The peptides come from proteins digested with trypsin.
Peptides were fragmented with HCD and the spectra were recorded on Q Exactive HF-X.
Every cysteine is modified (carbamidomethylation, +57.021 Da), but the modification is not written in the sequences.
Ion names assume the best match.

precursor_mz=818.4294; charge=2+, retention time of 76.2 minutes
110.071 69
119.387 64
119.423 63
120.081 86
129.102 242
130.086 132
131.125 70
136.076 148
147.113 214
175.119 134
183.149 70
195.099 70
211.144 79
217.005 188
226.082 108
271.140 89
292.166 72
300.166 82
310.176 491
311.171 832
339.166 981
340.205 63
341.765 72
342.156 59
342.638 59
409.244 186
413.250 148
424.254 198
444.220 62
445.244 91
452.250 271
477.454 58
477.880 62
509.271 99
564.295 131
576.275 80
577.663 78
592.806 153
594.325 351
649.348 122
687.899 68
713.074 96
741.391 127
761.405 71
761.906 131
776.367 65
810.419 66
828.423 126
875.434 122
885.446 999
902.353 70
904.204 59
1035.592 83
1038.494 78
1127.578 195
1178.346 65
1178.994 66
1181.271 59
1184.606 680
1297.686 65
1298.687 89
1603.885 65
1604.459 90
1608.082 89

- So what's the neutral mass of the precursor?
  Taking the proton mass 1.00728 off the m/z and then multiplying by 2 gives 1634.844 Da.

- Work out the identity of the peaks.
    147.11 y1
  310.18 y2
  409.24 y3
  594.33 y5
  741.39 y6
  828.42 y7
  885.45 y8
  1127.58 y9
  564.30 y9 2+
  1184.61 y10
  592.81 y10 2+
  1297.69 y11
  649.35 y11 2+
  226.08 b2
  339.17 b3
  452.25 b4
  509.27 b5
  129.10 y1-H2O
  130.09 y1-NH3
  292.17 y2-H2O
  810.42 y7-H2O
  311.17 a3
  424.25 a4
  300.17 int GK(gg)
  413.25 int IGK(gg)
  444.22 int GK(gg)GS
  120.08 imm F
  136.08 imm Y
  1298.69 y11 isotope

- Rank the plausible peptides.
    (pyro)-QNIIGK(gg)GSFGQVYK [99%]

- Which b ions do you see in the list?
  b2, b3, b4 and b5.

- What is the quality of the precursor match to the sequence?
  With a calculated m/z of 818.4281, the error comes to +1.6 ppm.